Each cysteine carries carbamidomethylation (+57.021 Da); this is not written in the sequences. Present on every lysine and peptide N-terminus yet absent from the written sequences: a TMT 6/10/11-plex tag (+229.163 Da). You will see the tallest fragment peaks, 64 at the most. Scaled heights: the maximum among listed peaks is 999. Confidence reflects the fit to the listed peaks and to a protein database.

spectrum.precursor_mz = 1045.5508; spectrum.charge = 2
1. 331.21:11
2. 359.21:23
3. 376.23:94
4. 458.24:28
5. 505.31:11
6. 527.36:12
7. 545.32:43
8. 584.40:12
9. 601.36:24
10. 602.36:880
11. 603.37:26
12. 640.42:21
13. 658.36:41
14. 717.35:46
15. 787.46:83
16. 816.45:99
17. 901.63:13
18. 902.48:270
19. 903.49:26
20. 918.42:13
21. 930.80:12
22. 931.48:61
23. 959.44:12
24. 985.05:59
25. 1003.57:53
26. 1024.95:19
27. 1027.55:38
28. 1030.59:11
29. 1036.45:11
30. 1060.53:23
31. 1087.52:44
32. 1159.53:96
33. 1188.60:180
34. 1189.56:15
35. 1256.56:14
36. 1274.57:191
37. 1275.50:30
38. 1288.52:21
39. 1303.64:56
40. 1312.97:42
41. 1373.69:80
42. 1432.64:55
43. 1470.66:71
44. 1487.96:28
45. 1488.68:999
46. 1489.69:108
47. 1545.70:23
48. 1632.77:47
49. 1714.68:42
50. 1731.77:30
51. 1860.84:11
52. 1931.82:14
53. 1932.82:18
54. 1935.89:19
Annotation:
376.23 y1 +K
505.31 y2 +E
602.36 y3 +P
717.35 y4 +D
816.45 y5 +V
931.48 y6 +D
1087.52 y8 +GV
1188.60 y9 +T
1303.64 y10 +D
1432.64 y11 +E
1545.70 y12 +I
1632.77 y13 +S
1731.77 y14 +V
458.24 b2 +EV
545.32 b3 +S
658.36 b4 +I
787.46 b5 +E
902.48 b6 +D
1003.57 b7 +T
1060.53 b8 +G
1159.53 b9 +V
1274.57 b10 +D
1373.69 b11 +V
1488.68 b12 +D
527.36 b3-H2O
640.42 b4-H2O
1256.56 b10-H2O
1470.66 b12-H2O
331.21 a1
603.37 y3 13C
903.49 b6 13C
1189.56 y9 13C
1275.50 b10 13C
1489.69 b12 13C
Peptide call: EVSIEDTGVDVDPEK, 99%
Modifications: only the fixed ones
Chemical formula: C84[13C]8H150N18[15N]2O34
Monoisotopic mass: 2089.0832 Da
Share of listed intensity explained: 90%
Taxon: Homo sapiens
Measured neutral mass: 2089.087 Da
Order taken from the database: none

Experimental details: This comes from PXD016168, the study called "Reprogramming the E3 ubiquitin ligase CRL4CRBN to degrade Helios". The origin of the sample is Homo sapiens. Experimental condition: run type: fraction series; strain: Jurkat; material: cells; health: T-cell acute lymphoblastic leukemia cell line; time: 4 hours; tmt channels: vehicle (DMSO) x3, ALV1 1 µM, ALV2 1 µM; fraction: 2. The protease used was trypsin. The fragmentation method was CID, and the measurements were made on Orbitrap Fusion Lumos. Fragment tolerance: 0.5 m/z.